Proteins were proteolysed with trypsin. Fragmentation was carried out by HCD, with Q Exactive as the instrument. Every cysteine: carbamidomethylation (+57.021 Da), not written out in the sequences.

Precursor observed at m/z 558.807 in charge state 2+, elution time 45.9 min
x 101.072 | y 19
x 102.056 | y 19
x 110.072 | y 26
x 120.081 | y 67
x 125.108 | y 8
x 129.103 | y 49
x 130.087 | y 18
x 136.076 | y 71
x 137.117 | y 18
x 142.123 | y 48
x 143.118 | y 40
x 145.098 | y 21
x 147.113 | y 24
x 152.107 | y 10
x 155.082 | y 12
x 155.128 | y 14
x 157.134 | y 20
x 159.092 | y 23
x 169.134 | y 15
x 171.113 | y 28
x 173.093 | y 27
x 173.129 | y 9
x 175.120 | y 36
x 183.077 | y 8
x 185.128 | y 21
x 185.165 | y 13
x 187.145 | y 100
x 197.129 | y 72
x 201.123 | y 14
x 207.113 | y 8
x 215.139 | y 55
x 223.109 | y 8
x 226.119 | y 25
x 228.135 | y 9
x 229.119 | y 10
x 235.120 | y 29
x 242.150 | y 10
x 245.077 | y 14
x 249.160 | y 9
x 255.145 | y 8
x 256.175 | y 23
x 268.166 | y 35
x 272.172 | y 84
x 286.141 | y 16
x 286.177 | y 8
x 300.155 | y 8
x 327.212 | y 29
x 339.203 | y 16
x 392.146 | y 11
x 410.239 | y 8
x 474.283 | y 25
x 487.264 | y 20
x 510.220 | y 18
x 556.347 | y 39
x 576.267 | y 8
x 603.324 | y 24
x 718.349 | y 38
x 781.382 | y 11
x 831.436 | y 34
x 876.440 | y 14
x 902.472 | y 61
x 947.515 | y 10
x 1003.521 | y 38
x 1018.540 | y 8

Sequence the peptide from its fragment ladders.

The 2+ precursor at m/z 558.807 corresponds to a neutral mass of 1115.599 Da.

y fragments, read from the C-terminus, starting with one water and one proton (19.018):
y1 155.128: +136.110 = K(+8.01)
y2 256.175: +101.047 = T
y3 327.212: +71.037 = A
y4 474.283: +147.071 = F
y5 603.324: +129.041 = E
y6 718.349: +115.025 = D
y7 831.436: +113.087 = L/I
y8 902.472: +71.036 = A
y9 1003.521: +101.049 = T
Intact peptide (MH+) less the final y ion: 113.09 = L/I

b series from the N-terminal end, starting value H+ (1.007):
b2 215.139: +214.132 = a gap that could be L/I + T
b3 286.177: +71.038 = A

The sequence assigned to this spectrum is ITALDEFATK[Label:13C(6)15N(2)], and its computed mass is 1115.595 Da. The ladders do not distinguish L from I.

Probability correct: 99%
Assigned peaks: 102.06 = E immonium, 120.08 = F immonium, 137.12 = y1-H2O, 155.13 = y1, 187.15 = a2, 197.13 = b2-H2O, 215.14 = b2, 256.18 = y2, 268.17 = b3-H2O, 286.18 = b3, 300.16 = internal ALD, 327.21 = y3, 392.15 = internal DEF, 474.28 = y4, 603.32 = y5, 718.35 = y6, 831.44 = y7, 902.47 = y8, 1003.52 = y9